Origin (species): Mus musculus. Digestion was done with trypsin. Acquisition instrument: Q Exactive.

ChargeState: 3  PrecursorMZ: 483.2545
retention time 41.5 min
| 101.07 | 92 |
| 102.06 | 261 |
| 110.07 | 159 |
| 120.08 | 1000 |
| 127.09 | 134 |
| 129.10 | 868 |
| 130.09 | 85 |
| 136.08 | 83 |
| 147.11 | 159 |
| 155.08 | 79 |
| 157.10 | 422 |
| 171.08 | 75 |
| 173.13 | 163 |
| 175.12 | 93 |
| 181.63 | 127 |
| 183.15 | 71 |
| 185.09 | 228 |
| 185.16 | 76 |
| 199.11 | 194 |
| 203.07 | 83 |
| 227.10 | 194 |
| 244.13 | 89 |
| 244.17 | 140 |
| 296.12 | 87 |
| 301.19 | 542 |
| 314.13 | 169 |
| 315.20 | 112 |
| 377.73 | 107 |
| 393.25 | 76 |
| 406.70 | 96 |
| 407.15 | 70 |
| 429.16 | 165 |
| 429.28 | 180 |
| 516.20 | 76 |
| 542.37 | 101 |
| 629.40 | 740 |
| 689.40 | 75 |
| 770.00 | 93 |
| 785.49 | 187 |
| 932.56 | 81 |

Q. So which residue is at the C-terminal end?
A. Residue: lysine (K).

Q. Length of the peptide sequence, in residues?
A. 14 residues long.

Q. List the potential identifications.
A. SPESDFGVSLKGPK
Assignment confidence: firm

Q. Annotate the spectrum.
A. [(147.11, "y1"), (244.17, "y2"), (301.19, "y3"), (429.28, "y4"), (542.37, "y5"), (629.40, "y6"), (315.20, "y6++"), (785.49, "y8"), (393.25, "y8++"), (932.56, "y9"), (185.09, "b2"), (314.13, "b3"), (516.20, "b5"), (129.10, "y1-H2O"), (130.09, "y1-NH3"), (296.12, "b3-H2O"), (157.10, "a2"), (127.09, "internal GP-CO"), (155.08, "internal GP"), (199.11, "internal PE-CO"), (203.07, "internal SD"), (227.10, "internal PE"), (244.13, "internal GVS"), (407.15, "internal SDFG"), (429.16, "internal PESD"), (102.06, "E immonium"), (120.08, "F immonium")]

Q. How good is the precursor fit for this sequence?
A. The mass error is +4.3 ppm, as the calculated m/z is 483.2524.

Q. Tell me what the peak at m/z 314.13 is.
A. The signal at m/z 314.13 corresponds to b3, namely the first 3 residues (SPE), charge 1+.